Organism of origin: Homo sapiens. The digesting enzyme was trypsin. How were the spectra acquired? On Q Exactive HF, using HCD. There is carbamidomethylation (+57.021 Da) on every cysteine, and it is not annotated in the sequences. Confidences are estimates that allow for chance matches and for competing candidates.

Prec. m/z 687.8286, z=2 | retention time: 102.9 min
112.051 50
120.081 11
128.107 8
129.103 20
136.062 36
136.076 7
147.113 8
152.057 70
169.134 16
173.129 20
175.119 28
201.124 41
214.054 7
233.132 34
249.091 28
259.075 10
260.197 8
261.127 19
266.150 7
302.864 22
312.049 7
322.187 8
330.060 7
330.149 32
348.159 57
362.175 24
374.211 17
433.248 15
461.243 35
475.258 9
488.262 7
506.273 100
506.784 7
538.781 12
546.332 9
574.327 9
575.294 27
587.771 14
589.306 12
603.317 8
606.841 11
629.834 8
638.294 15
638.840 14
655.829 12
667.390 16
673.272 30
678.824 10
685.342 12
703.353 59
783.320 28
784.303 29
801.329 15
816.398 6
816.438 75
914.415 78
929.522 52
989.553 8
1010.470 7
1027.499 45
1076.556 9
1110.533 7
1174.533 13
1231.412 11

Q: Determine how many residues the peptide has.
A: Peptide length = 11 residues.

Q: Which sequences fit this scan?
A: VTM[Oxidation]ILQS[Phospho]PSFR [highly likely]

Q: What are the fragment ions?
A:
- Imm-F, 120.08
- a2, 173.13
- y1, 175.12
- b2, 201.12
- M[Oxidation]I-CO internal, 233.13
- TM[Oxidation] internal, 249.09
- M[Oxidation]I internal, 261.13
- y2, 322.19
- b3-H2O, 330.15
- b3, 348.16
- TM[Oxidation]I internal, 362.18
- M[Oxidation]IL internal, 374.21
- a4, 433.25
- b4, 461.24
- TM[Oxidation]IL internal, 475.26
- y4-H2O, 488.26
- y4, 506.27
- y9-H3PO4++, 538.78
- a5, 546.33
- b5, 574.33
- y5-H3PO4, 575.29
- y9++, 587.77
- y10-H3PO4++, 589.31
- y10++, 638.29
- prec-H3PO4++, 638.84
- prec-CH4SO++, 655.83
- y5, 673.27
- prec-H2O++, 678.82
- y6-H3PO4, 703.35
- y6-H2O, 783.32
- y6-NH3, 784.30
- y6, 801.33
- y7-H3PO4, 816.44
- y7, 914.42
- y8-H3PO4, 929.52
- y8-NH3, 1010.47
- y8, 1027.50
- y9-H3PO4, 1076.56
- y9-CH4SO, 1110.53
- y9, 1174.53

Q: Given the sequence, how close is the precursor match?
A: theoretical_mz=687.8280; error=+0.9 ppm.